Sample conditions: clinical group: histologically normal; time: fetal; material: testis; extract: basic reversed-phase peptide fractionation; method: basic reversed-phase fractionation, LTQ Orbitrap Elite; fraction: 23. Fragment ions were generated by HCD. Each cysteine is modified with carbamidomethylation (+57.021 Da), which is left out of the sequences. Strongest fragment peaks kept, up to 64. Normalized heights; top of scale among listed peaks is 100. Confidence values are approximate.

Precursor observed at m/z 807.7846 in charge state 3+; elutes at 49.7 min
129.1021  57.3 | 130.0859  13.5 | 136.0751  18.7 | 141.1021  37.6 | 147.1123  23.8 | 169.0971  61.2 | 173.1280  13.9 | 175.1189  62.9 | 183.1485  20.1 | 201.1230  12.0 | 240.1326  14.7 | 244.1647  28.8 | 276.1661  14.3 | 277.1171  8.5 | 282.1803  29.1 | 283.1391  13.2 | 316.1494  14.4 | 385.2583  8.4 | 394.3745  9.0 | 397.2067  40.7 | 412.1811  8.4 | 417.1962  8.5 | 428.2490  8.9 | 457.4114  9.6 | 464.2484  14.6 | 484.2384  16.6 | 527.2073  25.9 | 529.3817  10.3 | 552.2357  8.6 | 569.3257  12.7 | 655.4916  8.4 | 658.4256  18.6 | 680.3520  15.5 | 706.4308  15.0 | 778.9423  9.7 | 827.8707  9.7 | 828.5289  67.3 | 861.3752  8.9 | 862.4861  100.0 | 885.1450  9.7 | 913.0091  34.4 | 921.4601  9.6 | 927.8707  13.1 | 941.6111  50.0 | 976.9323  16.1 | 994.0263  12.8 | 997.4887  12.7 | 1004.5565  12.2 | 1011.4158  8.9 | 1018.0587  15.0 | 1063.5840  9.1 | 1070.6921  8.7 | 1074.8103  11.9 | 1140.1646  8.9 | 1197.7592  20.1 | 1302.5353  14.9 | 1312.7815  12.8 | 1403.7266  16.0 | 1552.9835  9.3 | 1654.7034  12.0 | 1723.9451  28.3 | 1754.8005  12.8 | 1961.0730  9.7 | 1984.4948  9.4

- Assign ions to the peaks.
  175.1189 is y(1) +R | 529.3817 is y(4) +IIK | 658.4256 is y(5) +E | 828.5289 is y(7) +GI | 941.6111 is y(8) +I | 1197.7592 is y(10) +QK | 1312.7815 is y(11) +D | 1723.9451 is y(15) | 862.4861 is y(15)^2+ | 913.0091 is y(16)^2+ +T | 169.0971 is b(2) +PA | 282.1803 is b(3) +L | 397.2067 is b(4) +D | 484.2384 is b(5) +S | 1004.5565 is y(18)-NH3^2+ | 680.3520 is b(7)-H2O | 141.1021 is a(2) | 173.1280 is SL-CO internal | 201.1230 is SL internal | 283.1391 is PAN internal | 316.1494 is LDS internal | 412.1811 is PANE internal | 417.1962 is DSLT internal | 527.2073 is PANED internal

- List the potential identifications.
  PALDSLTPANEDQKIGIEIIKR
Reliability: 99%

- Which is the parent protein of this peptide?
  60 kDa heat shock protein, mitochondrial (HSPD1, P10809), residues 449 to 470.

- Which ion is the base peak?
  The ion at m/z 862.4861 is y(15)^2+, corresponding to the last 15 residues (PANEDQKIGIEIIKR), charge 2+.

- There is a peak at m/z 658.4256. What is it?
  It is y(5) at m/z 658.4256: the last 5 residues (EIIKR), charge 1+.

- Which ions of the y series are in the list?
  y1, y4, y5, y7, y8, y10, y11, y15 and y16.